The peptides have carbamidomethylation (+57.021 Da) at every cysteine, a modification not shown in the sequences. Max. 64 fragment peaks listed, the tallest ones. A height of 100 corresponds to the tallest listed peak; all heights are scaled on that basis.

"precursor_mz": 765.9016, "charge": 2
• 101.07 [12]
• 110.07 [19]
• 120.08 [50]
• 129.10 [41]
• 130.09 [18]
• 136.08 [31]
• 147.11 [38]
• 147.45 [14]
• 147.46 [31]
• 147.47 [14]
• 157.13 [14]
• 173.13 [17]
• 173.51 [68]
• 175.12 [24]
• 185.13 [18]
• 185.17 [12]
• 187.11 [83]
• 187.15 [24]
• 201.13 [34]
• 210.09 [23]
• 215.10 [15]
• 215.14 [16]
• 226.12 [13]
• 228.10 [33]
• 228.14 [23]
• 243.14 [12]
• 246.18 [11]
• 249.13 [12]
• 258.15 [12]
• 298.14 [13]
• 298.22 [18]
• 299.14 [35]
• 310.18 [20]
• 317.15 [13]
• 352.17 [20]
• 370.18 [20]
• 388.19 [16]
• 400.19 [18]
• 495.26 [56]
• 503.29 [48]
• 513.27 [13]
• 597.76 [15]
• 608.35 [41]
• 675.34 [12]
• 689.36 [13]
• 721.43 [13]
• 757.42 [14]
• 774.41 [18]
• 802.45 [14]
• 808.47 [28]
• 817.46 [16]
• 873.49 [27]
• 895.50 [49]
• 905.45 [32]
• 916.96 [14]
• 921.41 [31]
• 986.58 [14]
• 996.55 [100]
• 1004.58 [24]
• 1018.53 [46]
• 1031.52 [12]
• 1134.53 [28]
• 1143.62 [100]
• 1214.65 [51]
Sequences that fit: {"GSTAAFTSSILGQYK": "99%"}
Chemical formula: C68H107N17O23 | Theoretical neutral mass: 1529.7726 Da | Precursor error: +10.5 ppm | Intensity explained: 52% | Protein match: Folylpolyglutamate synthase (MET7, Q08645) | Organism: Saccharomyces cerevisiae | Order taken from the database: G1-A4, G12-Q13
Identified fragments: 996.55 (y9) | 1143.62 (y10) | 495.26 (y4) | 1214.65 (y11) | 120.08 (F immonium) | 895.50 (y8) | 1018.53 (b11-18) | 608.35 (y5) | 129.10 (y1-18) | 147.11 (y1) | 299.14 (b4-18) | 201.13 (int. SI) | 228.10 (b3-18) | 905.45 (b10-18) | 136.08 (Y immonium) | 808.47 (y7) | 310.18 (y2) | 370.18 (b5-18) | 130.09 (y1-17) | 173.13 (int. SI-28) | 388.19 (b5) | 721.43 (y6) | 317.15 (b4) | 249.13 (int. FT) | 101.07 (Q immonium)

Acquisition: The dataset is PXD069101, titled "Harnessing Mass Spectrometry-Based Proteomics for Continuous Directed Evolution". The sample was sourced from Saccharomyces cerevisiae. Yeast OrthoRep populations carrying the Arabidopsis methionine synthases AtMS1 or AtMS2 were continuously evolved under rising selenomethionine in methionine-free medium. Label-free untargeted proteomics compared evolved with unevolved (starter) populations of each enzyme to assess target enzyme abundance and host methionine metabolic adaptation. Sample details: method: nano C18 LC, Orbitrap Fusion DDA, label-free. Enzyme: trypsin. How were the ions fragmented? By HCD.